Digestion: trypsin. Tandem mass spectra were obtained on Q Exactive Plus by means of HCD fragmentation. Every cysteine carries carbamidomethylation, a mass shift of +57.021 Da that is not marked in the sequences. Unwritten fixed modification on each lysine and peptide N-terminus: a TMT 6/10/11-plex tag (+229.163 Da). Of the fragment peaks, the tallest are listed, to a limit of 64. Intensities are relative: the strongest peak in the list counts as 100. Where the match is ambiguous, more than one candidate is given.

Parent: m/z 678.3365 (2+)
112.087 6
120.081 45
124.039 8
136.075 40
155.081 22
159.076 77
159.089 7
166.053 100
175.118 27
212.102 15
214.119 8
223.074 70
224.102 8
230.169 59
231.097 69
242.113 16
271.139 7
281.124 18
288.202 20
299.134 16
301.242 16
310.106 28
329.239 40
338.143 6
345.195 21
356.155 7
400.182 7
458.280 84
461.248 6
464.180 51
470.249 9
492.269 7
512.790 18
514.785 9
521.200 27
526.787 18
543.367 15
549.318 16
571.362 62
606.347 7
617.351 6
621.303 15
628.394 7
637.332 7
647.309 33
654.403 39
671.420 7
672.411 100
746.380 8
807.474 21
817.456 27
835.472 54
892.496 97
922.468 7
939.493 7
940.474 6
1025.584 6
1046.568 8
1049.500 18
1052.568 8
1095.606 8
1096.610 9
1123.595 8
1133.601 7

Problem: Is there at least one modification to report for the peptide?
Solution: Yes (oxidation on M11).

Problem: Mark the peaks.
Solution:
- 166.05: y1 +M[Oxidation]
- 223.07: y2 +G
- 310.11: y3 +S
- 464.18: y5 +PG
- 521.20: y6 +G
- 329.24: b1 +V
- 458.28: b2 +E
- 571.36: b3 +I
- 672.41: b4 +T
- 835.47: b5 +Y
- 892.50: b6 +G
- 1046.57: b8 +PG
- 1133.60: b9 +S
- 159.08: y2-CH4SO
- 400.18: y5-CH4SO
- 654.40: b4-H2O
- 817.46: b5-H2O
- 301.24: a1
- 543.37: a3
- 807.47: a5
- 155.08: GP internal
- 212.10: GPG internal
- 224.10: PGS-H2O internal
- 242.11: PGS internal
- 299.13: GPGS internal
- 136.08: immonium Y
- 230.17: intact tag

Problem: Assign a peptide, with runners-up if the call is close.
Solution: VEITYGPGSGM[Oxidation]
Estimated probability: 0.99
Close rivals: nothing close

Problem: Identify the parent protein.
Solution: Flagellar motor protein MotB (D0Y83_02235, A0A5P6N860), residues 361 to 371 (not unique: other genes encoding it, 1).

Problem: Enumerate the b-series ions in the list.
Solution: b1, b2, b3, b4, b5, b6, b8 and b9.

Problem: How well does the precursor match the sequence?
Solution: Theoretical m/z 678.3394; mass error -4.2 ppm.

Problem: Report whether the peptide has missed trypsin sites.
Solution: No.